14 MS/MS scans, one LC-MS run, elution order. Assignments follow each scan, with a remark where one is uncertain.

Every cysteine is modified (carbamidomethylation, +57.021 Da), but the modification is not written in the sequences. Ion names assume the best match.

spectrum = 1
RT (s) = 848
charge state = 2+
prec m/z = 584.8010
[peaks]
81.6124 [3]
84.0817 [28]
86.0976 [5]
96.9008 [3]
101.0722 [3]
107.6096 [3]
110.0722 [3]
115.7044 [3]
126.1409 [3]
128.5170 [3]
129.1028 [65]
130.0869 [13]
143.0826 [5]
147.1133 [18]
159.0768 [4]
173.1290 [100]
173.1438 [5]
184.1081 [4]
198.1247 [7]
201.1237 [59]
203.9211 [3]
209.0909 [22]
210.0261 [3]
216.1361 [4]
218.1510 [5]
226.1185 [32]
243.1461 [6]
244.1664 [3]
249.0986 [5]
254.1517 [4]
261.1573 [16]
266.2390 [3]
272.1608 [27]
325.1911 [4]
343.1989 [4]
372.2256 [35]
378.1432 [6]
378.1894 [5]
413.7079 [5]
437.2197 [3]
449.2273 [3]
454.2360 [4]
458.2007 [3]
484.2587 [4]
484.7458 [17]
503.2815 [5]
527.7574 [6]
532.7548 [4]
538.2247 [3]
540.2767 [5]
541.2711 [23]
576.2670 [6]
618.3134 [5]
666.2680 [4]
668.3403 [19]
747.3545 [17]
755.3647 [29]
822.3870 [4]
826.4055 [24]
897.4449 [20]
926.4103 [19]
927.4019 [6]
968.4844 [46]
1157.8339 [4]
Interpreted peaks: none
Likeliest peptide: unassigned
Neutral mass: 1167.587 Da

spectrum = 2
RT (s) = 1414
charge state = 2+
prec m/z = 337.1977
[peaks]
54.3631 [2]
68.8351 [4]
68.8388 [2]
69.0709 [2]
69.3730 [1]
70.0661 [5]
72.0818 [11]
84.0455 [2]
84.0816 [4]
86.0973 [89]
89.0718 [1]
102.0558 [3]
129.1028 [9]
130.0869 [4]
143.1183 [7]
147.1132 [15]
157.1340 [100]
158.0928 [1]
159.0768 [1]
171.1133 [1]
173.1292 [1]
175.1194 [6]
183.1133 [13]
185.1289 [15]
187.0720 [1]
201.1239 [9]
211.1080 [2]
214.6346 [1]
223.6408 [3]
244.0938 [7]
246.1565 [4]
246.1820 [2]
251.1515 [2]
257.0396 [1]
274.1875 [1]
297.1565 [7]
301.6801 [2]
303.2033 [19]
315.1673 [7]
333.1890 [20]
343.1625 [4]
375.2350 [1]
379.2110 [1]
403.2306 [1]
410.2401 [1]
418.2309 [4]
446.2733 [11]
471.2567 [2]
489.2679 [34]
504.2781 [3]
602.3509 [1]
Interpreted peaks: y1 +K at 147.1132, y2 +V at 246.1820, y3 +G at 303.2033, y4 +D at 418.2309, y5 +A at 489.2679, y6 +I at 602.3509, y6++ at 301.6801, b2 +AI at 185.1289, y1-H2O at 129.1028, y1-NH3 at 130.0869, y5-H2O at 471.2567, a2 at 157.1340, int. AD-CO at 159.0768, int. AD at 187.0720, int. ADG at 244.0938, int. ADGV at 343.1625, V immonium at 72.0818, K-NH3 immonium at 84.0816, L/I immonium at 86.0973
Likeliest peptide: AIADGVK
Confidence: 95%
Mods: none; Precursor error: +0.3 ppm; Explained intensity: 71%; Backbone bonds with an ion: 6 of 6; Protein match: Urocanate hydratase (Uroc1, Q8VC12); Neutral mass: 672.381 Da

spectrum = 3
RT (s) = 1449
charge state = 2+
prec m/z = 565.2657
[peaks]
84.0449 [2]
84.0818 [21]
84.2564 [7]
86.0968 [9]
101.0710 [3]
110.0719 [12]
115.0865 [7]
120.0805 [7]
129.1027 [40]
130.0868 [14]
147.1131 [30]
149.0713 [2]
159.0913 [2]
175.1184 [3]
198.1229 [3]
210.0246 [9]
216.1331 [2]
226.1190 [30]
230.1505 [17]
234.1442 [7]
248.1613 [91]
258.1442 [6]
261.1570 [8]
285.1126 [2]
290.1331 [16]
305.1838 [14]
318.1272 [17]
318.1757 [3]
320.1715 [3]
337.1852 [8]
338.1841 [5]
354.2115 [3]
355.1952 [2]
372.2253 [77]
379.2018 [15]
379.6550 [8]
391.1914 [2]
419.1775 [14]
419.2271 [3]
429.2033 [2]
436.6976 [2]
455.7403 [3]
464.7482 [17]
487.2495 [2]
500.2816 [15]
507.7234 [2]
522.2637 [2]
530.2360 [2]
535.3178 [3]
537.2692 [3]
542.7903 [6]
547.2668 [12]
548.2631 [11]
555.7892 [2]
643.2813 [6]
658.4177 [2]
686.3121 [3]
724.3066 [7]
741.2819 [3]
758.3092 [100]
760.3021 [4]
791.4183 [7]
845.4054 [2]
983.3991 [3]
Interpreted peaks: none
Likeliest peptide: not identified
Neutral mass: 1128.517 Da

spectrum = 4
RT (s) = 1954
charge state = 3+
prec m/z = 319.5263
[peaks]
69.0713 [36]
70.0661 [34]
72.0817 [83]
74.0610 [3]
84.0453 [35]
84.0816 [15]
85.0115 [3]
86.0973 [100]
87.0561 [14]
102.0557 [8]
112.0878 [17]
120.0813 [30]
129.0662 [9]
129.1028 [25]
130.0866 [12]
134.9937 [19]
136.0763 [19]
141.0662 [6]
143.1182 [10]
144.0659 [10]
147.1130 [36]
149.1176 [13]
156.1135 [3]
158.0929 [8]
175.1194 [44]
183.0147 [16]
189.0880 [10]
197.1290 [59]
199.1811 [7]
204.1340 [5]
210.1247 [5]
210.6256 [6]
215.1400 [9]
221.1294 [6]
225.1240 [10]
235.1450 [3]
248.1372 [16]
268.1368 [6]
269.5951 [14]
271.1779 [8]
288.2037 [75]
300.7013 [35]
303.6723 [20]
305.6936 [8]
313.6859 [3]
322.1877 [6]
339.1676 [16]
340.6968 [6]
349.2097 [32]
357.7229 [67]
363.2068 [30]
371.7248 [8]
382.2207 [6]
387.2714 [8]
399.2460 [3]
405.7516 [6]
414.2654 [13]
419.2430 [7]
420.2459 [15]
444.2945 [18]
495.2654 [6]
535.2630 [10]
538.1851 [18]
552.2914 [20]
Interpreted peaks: y1 +R at 175.1194, y2 +I at 288.2037, y3 +V at 387.2714, y4 +G at 444.2945, y5++ +R at 300.7013, y6++ +N at 357.7229, y7++ +L at 414.2654, y1-NH3 at 158.0929, y2-NH3 at 271.1779, y6-NH3++ at 349.2097, y7-NH3++ at 405.7516, b2-H2O at 225.1240, b3-H2O at 339.1676, b4-H2O at 495.2654, b4-H2O++ at 248.1372, b5-H2O at 552.2914, a1 at 102.0557, a2 at 215.1400, V immonium at 72.0817, E-H2O immonium at 84.0453, L/I immonium at 86.0973, N immonium at 87.0561, R-NH3 immonium at 112.0878
Likeliest peptide: ELNRGVIR
Confidence: 99%
Mods: none; Precursor error: +0.8 ppm; Explained intensity: 53%; Backbone bonds with an ion: 7 of 7; Protein match: Heterochromatin protein 1-binding protein 3 (Hp1bp3, Q3TEA8); Neutral mass: 955.557 Da

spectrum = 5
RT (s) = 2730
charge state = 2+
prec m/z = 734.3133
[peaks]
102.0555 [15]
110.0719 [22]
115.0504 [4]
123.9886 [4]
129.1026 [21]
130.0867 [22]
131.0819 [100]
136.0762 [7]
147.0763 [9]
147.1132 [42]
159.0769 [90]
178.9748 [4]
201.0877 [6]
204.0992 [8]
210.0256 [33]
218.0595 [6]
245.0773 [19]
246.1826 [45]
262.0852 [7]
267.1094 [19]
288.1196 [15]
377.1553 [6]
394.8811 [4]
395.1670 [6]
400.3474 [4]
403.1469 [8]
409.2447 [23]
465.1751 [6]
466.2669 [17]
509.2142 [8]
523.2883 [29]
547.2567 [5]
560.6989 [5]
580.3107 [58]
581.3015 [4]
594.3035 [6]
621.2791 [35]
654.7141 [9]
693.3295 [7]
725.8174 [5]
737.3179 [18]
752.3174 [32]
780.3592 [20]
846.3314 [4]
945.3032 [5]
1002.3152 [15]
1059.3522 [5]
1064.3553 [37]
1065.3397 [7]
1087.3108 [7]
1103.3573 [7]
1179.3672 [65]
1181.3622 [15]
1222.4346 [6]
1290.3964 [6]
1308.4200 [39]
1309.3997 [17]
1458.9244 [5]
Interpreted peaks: none
Likeliest peptide: none found
Neutral mass: 1466.612 Da

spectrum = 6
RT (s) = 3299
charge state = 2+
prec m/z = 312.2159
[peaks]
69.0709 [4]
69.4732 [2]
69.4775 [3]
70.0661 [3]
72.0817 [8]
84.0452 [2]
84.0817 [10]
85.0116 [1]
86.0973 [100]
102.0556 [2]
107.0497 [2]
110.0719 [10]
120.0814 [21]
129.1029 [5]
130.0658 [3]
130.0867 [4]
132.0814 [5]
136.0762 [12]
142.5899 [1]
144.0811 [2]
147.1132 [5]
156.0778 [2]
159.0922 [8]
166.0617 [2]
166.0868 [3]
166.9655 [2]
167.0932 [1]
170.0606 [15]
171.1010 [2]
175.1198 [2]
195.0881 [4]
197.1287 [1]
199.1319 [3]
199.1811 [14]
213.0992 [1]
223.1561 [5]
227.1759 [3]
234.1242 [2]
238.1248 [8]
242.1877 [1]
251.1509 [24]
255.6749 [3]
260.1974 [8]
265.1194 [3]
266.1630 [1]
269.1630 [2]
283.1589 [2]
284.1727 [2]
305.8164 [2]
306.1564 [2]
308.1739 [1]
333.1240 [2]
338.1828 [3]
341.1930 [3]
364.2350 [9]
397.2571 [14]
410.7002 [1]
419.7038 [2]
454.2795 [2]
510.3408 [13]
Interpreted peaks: none
Likeliest peptide: unknown
Neutral mass: 622.417 Da

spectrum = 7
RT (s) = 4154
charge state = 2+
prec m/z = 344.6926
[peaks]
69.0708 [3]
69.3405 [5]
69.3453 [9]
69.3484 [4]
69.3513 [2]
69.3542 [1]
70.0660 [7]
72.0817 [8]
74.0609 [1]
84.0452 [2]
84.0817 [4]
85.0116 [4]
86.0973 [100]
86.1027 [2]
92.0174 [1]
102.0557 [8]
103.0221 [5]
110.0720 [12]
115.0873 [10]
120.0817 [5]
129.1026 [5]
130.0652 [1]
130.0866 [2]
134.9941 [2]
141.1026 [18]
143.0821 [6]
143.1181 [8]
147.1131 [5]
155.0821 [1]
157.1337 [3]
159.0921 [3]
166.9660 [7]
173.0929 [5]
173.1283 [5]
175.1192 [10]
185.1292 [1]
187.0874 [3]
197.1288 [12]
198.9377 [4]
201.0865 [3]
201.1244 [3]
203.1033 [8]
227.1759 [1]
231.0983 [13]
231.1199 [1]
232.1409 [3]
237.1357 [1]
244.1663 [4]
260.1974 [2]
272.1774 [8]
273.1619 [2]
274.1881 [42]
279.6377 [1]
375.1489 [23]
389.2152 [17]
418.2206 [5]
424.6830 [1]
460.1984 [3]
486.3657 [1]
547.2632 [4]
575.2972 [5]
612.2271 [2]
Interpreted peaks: none
Likeliest peptide: not identified
Neutral mass: 687.371 Da

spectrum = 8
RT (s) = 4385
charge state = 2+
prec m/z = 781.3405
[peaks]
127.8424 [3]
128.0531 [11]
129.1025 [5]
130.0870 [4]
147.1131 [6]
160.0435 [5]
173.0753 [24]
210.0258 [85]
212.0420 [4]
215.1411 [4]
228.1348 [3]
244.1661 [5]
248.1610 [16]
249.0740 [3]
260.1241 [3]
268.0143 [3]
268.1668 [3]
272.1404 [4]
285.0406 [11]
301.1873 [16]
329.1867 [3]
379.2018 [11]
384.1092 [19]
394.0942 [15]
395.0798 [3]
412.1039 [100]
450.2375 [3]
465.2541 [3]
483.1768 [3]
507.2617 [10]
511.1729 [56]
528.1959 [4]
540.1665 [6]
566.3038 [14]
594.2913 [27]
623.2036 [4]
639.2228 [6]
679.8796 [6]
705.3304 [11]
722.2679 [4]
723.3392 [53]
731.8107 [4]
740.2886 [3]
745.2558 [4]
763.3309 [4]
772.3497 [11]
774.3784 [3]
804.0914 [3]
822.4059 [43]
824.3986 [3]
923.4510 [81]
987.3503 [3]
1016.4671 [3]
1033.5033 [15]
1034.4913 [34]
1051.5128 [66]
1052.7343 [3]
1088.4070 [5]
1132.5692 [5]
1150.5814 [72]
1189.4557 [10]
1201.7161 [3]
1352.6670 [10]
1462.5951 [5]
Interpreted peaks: none
Likeliest peptide: unidentified
Neutral mass: 1560.666 Da

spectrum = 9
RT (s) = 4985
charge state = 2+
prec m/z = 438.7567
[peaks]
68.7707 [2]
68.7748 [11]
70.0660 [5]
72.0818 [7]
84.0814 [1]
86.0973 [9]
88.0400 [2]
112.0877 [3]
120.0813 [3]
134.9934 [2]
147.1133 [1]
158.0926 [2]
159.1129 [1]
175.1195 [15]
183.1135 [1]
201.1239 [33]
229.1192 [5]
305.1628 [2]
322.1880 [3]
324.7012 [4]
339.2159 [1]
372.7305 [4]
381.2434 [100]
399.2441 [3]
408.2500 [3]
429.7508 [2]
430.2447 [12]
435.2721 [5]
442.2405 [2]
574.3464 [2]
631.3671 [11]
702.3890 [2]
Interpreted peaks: y1 +R at 175.1195, y2 +F at 322.1880, y3 +I at 435.2721, y5++ +GR at 324.7012, y6++ +L at 381.2434, b2 +DL at 229.1192, b4 +GR at 442.2405, b6 +IF at 702.3890, y1-NH3 at 158.0926, y2-NH3 at 305.1628, y4-NH3 at 574.3464, y5-NH3 at 631.3671, y6-NH3++ at 372.7305, a1 at 88.0400, a2 at 201.1239, parent-H2O++ at 429.7508, parent-NH3++ at 430.2447, L/I immonium at 86.0973, R-NH3 immonium at 112.0877, F immonium at 120.0813
Likeliest peptide: DLGRIFR
Confidence: 80%
Neutral mass: 875.499 Da

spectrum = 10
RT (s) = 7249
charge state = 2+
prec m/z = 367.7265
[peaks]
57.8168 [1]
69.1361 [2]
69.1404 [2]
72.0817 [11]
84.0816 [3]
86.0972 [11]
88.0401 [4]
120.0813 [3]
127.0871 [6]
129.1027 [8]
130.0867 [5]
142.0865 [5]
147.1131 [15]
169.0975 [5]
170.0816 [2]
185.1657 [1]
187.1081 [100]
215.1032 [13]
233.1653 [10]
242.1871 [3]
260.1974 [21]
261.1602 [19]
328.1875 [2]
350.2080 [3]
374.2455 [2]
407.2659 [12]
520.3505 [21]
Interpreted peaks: none
Likeliest peptide: not identified
Neutral mass: 733.438 Da

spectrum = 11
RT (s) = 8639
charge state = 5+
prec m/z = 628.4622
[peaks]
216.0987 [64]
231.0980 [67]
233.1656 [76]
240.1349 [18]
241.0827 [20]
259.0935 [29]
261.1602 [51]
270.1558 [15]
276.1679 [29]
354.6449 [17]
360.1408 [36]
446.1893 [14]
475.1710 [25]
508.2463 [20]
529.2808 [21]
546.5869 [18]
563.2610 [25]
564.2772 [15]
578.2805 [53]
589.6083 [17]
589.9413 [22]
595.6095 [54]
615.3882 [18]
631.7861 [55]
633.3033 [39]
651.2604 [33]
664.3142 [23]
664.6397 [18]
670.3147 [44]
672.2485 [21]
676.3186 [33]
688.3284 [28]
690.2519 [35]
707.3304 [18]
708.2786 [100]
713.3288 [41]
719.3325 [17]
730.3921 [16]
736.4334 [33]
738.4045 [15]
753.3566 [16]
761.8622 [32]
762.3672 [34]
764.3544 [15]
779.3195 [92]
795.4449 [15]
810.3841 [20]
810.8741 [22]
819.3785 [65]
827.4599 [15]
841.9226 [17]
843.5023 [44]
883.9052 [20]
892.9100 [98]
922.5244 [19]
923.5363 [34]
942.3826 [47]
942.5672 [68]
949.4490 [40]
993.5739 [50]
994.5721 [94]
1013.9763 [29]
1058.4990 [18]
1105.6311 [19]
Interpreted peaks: none
Likeliest peptide: unknown
Neutral mass: 3137.275 Da

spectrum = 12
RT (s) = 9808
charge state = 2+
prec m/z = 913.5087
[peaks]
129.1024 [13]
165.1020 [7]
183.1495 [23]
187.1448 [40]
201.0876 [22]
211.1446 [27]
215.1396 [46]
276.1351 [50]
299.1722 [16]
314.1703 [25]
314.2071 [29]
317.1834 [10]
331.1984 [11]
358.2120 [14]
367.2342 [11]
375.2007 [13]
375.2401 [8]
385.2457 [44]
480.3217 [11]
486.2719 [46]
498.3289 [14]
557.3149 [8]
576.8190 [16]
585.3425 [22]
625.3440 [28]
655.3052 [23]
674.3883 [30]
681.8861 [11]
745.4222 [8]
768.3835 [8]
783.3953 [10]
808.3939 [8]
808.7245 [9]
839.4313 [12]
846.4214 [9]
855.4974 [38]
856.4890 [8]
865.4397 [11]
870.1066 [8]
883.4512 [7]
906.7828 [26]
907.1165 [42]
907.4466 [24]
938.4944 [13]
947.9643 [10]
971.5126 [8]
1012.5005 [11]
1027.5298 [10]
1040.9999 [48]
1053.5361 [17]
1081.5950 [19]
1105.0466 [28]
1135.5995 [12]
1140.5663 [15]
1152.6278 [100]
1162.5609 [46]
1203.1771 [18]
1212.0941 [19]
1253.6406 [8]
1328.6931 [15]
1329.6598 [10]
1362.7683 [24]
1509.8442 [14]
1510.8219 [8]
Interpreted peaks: none
Likeliest peptide: unknown
Neutral mass: 1825.003 Da

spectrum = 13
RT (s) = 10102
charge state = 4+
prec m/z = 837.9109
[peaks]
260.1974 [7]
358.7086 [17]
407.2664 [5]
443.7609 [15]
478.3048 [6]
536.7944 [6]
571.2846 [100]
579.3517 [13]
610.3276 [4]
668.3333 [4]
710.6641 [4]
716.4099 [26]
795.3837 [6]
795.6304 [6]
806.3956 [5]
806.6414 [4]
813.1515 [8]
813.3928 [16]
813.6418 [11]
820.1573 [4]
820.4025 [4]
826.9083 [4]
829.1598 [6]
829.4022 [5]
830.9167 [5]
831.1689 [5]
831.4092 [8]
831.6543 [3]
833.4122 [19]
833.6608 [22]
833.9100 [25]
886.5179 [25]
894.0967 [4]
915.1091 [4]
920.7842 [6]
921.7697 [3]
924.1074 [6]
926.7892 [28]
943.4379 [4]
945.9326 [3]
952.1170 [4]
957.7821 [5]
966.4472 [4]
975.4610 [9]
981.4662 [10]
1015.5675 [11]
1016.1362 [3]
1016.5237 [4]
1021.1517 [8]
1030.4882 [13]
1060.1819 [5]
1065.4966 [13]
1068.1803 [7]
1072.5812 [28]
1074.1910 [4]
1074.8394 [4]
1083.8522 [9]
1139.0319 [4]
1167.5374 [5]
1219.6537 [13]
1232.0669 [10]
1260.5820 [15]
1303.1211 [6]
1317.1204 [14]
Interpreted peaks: none
Likeliest peptide: unassigned
Neutral mass: 3347.614 Da

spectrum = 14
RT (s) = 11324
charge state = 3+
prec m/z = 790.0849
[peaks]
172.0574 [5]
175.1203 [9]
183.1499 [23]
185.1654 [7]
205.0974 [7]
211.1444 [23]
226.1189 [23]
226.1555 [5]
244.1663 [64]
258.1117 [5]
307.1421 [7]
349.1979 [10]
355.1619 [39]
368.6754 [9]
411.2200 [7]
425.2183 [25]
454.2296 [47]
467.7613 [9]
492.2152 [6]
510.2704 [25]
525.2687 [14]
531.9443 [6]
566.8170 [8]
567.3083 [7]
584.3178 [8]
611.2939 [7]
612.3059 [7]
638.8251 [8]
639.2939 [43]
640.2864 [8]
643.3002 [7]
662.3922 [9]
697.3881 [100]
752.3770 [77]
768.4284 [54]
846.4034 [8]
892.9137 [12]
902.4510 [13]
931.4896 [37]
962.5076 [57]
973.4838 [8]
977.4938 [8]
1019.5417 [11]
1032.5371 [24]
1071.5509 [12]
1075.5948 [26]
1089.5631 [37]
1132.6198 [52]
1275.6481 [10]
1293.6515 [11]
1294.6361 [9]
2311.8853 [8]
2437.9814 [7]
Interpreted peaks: none
Likeliest peptide: no reliable match
Neutral mass: 2367.233 Da

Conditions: Species: Mus musculus. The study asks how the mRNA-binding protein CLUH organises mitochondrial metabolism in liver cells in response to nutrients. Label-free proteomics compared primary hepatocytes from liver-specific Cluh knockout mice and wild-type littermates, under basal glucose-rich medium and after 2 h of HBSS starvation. Proteolytic enzyme: trypsin. Instrument: Q Exactive, HCD.